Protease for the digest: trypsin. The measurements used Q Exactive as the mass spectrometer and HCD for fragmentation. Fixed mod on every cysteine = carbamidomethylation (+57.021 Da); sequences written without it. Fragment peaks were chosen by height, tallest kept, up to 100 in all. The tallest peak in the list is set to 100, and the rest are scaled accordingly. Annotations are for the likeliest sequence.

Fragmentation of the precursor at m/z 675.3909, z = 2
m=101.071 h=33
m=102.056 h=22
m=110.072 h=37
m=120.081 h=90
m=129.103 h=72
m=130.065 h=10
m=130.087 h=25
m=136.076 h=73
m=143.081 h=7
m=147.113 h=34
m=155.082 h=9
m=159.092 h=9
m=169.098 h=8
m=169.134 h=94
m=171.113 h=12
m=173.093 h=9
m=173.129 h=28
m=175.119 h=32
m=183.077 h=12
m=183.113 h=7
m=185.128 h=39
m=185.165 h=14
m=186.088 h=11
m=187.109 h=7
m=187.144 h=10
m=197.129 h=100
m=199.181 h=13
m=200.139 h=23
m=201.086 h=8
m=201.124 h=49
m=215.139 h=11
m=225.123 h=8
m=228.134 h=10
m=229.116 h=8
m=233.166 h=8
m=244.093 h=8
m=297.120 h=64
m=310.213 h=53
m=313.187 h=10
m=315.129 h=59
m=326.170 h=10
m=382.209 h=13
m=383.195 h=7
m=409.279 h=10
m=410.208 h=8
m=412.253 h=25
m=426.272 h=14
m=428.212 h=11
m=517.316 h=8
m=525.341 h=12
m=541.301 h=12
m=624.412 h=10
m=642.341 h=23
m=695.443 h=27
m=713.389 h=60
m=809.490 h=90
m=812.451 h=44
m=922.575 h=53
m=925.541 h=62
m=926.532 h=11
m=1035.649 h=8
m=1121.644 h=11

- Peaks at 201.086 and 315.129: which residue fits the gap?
  The observed gap, 114.043, agrees with the residue mass of asparagine (N), 114.043.

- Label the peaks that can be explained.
  imm. Q = 101.071, a1 = 102.056, a2 = 173.093, b2-H2O = 183.077, y1 = 185.128, b2 = 201.086, b3-H2O = 297.120, y2 = 313.187, b3 = 315.129, b4-H2O = 410.208, y3 = 412.253, b4 = 428.212, y4 = 525.341, b5 = 541.301, y5 = 624.412, y6 = 695.443, y7 = 809.490, y8 = 922.575, y9 = 1035.649

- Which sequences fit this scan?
  EANLLNAVIVQR(+10)
ID confidence: strong, 90%

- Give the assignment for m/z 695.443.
  The peak at m/z 695.443 is assigned to y6, which represents the last 6 residues (AVIVQR), charge 1+.

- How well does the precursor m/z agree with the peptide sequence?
  The m/z should be 675.3924 in theory, so the error is -2.2 ppm.